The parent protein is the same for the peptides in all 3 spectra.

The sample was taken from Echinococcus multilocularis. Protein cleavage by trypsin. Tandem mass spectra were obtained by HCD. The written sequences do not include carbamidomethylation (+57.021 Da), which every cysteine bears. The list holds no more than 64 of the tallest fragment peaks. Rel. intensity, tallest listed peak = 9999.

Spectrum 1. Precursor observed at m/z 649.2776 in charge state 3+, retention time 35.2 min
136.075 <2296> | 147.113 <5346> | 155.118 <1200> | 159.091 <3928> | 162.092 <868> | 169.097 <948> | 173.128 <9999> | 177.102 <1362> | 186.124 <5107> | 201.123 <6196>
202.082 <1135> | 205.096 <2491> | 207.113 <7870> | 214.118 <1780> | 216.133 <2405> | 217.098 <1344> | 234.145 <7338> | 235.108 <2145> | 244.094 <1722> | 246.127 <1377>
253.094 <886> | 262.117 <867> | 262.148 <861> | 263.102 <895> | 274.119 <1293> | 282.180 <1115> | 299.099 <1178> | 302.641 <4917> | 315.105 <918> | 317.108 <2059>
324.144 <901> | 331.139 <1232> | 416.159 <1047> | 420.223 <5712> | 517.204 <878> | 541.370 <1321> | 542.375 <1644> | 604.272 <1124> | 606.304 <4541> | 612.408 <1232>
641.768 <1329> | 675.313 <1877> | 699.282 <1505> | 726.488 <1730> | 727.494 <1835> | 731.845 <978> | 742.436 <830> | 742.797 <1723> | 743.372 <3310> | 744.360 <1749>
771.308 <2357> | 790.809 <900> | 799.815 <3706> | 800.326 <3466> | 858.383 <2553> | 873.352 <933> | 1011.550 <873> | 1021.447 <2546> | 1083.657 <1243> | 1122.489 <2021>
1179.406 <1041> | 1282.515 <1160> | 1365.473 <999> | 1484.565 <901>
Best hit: LSFGGSDCTYDHWWSK
ID confidence: very high, 99%
Peak assignments: 136.075 -> imm Y, 147.113 -> y_1, 159.091 -> imm W, 173.128 -> a_2, 177.102 -> internal-FG-CO, 201.123 -> b_2, 202.082 -> internal-GGS, 205.096 -> internal-FG, 207.113 -> internal-SF-CO, 216.133 -> y_2-H2O, 217.098 -> internal-SF-H2O, 234.145 -> y_2, 235.108 -> internal-SF, 253.094 -> internal-DH, 262.117 -> internal-FGG, 274.119 -> internal-WS, 317.108 -> internal-GGSD, 324.144 -> internal-HW, 420.223 -> y_3, 517.204 -> internal-TYDH, 606.304 -> y_4, 641.768 -> y_9 2+, 699.282 -> y_10 2+, 742.797 -> y_11 2+, 743.372 -> y_5, 771.308 -> y_12 2+, 790.809 -> y_13-H2O 2+, 799.815 -> y_13 2+, 858.383 -> y_6, 873.352 -> y_14 2+, 1021.447 -> y_7, 1122.489 -> y_8, 1282.515 -> y_9, 1484.565 -> y_11

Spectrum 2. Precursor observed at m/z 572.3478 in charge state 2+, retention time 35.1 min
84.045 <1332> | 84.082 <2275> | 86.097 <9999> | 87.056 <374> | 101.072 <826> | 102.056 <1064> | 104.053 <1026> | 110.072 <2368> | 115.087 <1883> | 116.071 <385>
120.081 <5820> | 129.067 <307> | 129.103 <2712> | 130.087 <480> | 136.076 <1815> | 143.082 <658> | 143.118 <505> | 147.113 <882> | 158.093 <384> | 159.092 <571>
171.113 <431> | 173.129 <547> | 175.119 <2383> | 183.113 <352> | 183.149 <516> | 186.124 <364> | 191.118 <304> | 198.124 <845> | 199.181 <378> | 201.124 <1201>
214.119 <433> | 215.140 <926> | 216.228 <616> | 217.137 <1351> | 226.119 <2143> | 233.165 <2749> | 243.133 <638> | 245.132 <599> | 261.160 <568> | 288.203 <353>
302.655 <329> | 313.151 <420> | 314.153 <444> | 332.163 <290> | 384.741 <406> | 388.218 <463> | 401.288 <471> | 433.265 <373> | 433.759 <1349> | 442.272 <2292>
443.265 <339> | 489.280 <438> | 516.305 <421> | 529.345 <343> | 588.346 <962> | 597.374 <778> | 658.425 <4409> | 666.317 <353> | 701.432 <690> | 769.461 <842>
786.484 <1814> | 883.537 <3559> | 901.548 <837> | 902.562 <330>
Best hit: IFPQSGILLR
ID confidence: very high, 99%
Peak assignments: 84.045 -> imm Q-NH3, 86.097 -> imm L/I, 101.072 -> imm Q, 120.081 -> imm F, 143.118 -> internal-GI-CO, 158.093 -> y_1-NH3, 171.113 -> internal-GI, 175.119 -> y_1, 198.124 -> internal-PQ-CO, 226.119 -> internal-PQ, 233.165 -> a_2, 261.160 -> b_2, 288.203 -> y_2, 313.151 -> internal-PQS, 384.741 -> y_7-H2O 2+, 401.288 -> y_3, 433.265 -> y_8-H2O 2+, 433.759 -> y_8-NH3 2+, 442.272 -> y_8 2+, 658.425 -> y_6, 769.461 -> y_7-NH3, 786.484 -> y_7, 883.537 -> y_8
Another precursor seems to contribute: MLSLIVVSQR, charge 2, m/z 573.34; its peaks: 245.132 -> b_2, 332.163 -> b_3, 489.280 -> y_4, 588.346 -> y_5, 701.432 -> y_6, 901.548 -> y_8

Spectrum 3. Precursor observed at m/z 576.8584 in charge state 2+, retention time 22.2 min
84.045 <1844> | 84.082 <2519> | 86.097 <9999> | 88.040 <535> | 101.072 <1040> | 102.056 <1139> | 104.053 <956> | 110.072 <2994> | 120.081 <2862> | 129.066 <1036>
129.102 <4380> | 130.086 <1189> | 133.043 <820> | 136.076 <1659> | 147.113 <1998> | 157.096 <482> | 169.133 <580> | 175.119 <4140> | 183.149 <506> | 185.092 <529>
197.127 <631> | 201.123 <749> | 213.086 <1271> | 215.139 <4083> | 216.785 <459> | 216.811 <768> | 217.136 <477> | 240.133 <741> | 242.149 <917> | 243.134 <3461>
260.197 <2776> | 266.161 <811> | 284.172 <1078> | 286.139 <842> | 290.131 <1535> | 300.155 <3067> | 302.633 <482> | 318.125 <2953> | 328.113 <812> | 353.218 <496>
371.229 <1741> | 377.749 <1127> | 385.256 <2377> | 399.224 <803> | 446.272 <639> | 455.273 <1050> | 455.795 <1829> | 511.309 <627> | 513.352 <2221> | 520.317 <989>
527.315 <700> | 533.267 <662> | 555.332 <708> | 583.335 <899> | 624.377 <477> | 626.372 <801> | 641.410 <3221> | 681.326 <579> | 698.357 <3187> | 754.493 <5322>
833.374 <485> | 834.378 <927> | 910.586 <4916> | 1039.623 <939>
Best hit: LEGVLQKPLR
ID confidence: very high, 99%
Peak assignments: 84.045 -> imm E-H2O, 84.082 -> imm K-NH3, 86.097 -> imm L/I, 101.072 -> imm Q, 102.056 -> imm E, 129.102 -> internal-GV-CO, 157.096 -> internal-GV, 175.119 -> y_1, 215.139 -> a_2, 242.149 -> internal-LQ, 243.134 -> b_2, 286.139 -> internal-EGV, 300.155 -> b_3, 371.229 -> a_4, 377.749 -> y_6 2+, 385.256 -> y_3, 399.224 -> b_4, 455.795 -> y_8 2+, 511.309 -> y_9-H2O 2+, 513.352 -> y_4, 520.317 -> y_9 2+, 624.377 -> y_5-NH3, 641.410 -> y_5, 754.493 -> y_6, 910.586 -> y_8, 1039.623 -> y_9

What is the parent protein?
Sorting and assembly machinery component 50 (EmuJ_000320200, A0A068Y267).

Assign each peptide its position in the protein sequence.
LSFGGSDCTYDHWWSK (158-173), IFPQSGILLR (241-250), LEGVLQKPLR (285-294).

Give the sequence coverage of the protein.
36 out of 491 residues (7%).